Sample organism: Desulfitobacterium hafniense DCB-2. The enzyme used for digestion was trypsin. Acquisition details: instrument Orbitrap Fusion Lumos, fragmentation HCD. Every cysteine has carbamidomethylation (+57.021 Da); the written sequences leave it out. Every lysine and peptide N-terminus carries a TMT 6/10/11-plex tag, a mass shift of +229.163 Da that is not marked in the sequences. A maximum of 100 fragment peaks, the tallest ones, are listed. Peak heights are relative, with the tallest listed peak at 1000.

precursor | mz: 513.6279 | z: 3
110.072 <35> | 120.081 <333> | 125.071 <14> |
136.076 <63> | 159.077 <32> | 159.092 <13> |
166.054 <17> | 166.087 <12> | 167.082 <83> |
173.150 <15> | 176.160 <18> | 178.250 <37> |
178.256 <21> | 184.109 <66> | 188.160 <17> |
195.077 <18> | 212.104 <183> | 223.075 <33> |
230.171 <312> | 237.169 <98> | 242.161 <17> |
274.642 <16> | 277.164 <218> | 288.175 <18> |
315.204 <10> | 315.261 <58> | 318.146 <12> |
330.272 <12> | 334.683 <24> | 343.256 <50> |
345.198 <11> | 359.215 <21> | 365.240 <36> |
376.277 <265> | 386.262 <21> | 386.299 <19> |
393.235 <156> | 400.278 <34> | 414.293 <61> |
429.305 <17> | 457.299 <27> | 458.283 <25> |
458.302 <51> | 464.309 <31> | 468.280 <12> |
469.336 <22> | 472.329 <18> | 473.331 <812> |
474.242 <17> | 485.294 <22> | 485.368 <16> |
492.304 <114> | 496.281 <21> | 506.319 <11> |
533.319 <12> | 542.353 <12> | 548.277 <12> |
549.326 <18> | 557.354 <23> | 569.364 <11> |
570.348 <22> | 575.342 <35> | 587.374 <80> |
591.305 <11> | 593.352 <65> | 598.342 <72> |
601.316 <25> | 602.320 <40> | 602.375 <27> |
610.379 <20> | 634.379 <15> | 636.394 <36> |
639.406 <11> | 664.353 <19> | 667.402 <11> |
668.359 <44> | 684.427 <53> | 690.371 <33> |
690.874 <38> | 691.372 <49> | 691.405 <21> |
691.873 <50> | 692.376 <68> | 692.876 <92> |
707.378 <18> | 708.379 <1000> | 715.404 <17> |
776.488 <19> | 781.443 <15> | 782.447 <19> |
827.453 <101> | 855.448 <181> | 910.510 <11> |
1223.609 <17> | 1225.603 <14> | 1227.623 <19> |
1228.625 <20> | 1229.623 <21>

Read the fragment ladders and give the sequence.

Since the precursor at m/z 513.6279 has charge 3+, its neutral mass is 1537.862 Da.

y ions read from the C-terminal end; the starting point is water plus a proton (19.018):
y1 376.277: +357.259 = K(+229.16)
y2 473.331: +97.054 = P
y3 587.374: +114.043 = N
y4 684.427: +97.053 = P
Gap from the last y ion to MH+: 854.44 = a stretch that the mass alone does not identify

b-ion ladder, read starting at the N-terminus, from a single proton (1.007):
b1 393.235: +392.228 = Y with the terminal +229.16
b2 492.304: +99.069 = V
b3 593.352: +101.048 = T
b4 708.379: +115.027 = D
b5 855.448: +147.069 = F

The peptide in the match is YVTDFPNPK, at 1537.855 Da by calculation.

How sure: very strong, 99%
What each peak is:
- 708.379: b4
- 473.331: y2
- 120.081: immonium F
- 230.171: intact tag
- 376.277: y1
- 212.104: int. PN
- 855.448: b5
- 393.235: b1
- 492.304: b2
- 827.453: a5
- 237.169: y2++
- 587.374: y3
- 184.109: int. PN-CO
- 593.352: b3
- 136.076: immonium Y
- 684.427: y4
- 365.240: a1
- 575.342: b3-H2O
- 690.371: b4-H2O
- 464.309: a2
- 570.348: y3-NH3
- 569.364: y3-H2O
- 667.402: y4-NH3